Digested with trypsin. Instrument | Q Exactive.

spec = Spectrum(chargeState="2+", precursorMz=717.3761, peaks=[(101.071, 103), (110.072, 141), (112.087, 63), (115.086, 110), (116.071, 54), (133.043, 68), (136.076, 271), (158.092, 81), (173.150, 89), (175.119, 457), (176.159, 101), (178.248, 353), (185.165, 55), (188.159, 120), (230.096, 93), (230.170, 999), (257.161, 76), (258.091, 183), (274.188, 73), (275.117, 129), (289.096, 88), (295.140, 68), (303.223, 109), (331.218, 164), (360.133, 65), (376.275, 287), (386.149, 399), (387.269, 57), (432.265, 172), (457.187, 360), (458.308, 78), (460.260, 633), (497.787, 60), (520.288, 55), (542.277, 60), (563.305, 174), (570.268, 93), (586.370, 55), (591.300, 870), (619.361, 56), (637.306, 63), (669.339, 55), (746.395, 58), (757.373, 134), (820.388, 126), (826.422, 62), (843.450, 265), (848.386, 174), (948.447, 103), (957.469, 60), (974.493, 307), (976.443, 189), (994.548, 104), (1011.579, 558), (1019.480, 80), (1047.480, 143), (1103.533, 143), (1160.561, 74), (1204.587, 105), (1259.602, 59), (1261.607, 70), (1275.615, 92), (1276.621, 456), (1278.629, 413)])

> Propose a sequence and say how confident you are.
(tmt)-TEMPC(cam)QALVR
Conf.: secure

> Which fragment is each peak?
{"y1": 175.12, "y2": 274.19, "y3": 387.27, "y4": 458.31, "y5": 586.37, "y6": 746.40, "y7": 843.45, "y8": 974.49, "y9": 1103.53, "b1": 331.22, "b2": 460.26, "b3": 591.30, "b5": 848.39, "b6": 976.44, "b7": 1047.48, "b8": 1160.56, "y1-NH3": 158.09, "y2-NH3": 257.16, "y7-NH3": 826.42, "y8-NH3": 957.47, "a1": 303.22, "a2": 432.27, "a3": 563.31, "a5": 820.39, "a6": 948.45, "a7": 1019.48, "internal-C(cam)QA": 360.13, "internal-PC(cam)Q": 386.15, "internal-PC(cam)QA": 457.19, "internal-PC(cam)QAL": 570.27, "internal-PC(cam)QALV": 669.34, "Q immonium": 101.07, "R-NH3 immonium": 112.09, "C(cam) immonium": 133.04, "whole tag": 230.17}

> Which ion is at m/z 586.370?
Peak at m/z 586.370, assigned y5: the last 5 residues (QALVR), charge 1+.

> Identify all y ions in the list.
y1, y2, y3, y4, y5, y6, y7, y8 and y9.

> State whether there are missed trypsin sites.
No site was missed.

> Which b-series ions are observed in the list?
b1, b2, b3, b5, b6, b7 and b8.